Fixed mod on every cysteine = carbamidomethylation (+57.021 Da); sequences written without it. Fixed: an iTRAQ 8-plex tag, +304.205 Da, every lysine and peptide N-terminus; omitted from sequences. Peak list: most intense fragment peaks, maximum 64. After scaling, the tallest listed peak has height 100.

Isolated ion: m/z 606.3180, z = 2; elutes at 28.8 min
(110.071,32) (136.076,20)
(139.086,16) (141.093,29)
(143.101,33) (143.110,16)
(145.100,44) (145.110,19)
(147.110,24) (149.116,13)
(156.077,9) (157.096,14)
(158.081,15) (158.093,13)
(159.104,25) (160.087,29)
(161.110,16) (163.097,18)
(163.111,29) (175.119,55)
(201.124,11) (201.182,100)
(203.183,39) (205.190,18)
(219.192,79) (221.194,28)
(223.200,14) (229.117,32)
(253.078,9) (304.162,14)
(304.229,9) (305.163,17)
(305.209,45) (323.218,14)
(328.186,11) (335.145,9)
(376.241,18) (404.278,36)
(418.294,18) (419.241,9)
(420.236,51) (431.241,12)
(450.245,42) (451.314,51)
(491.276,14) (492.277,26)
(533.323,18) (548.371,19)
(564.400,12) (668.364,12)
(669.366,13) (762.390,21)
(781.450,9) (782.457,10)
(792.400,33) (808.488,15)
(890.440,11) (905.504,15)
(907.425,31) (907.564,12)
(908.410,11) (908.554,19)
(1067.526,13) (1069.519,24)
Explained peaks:
158.093  y1-17
175.119  y1
305.163  y2-17
420.236  b1
450.245  y3
533.323  b2
762.390  b4
792.400  y6
890.440  b5
Rank 1: DLNDQFR - 98%
Formula: C45[13C]7H82N15[15N]O17
Theoretical neutral mass: 1210.6249 Da
Precursor error: -2.9 ppm
Share of listed intensity explained: 18%
Cleavages seen: 5 of 6
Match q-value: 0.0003
Organism: Penaeus vannamei
Measured neutral mass: 1210.621 Da
Residues the ladder does not order: N3-D4

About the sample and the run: Sample source (organism): Penaeus vannamei. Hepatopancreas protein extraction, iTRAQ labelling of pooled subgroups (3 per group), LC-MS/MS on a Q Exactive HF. The proteins underwent trypsin digestion. Recorded on Q Exactive HF.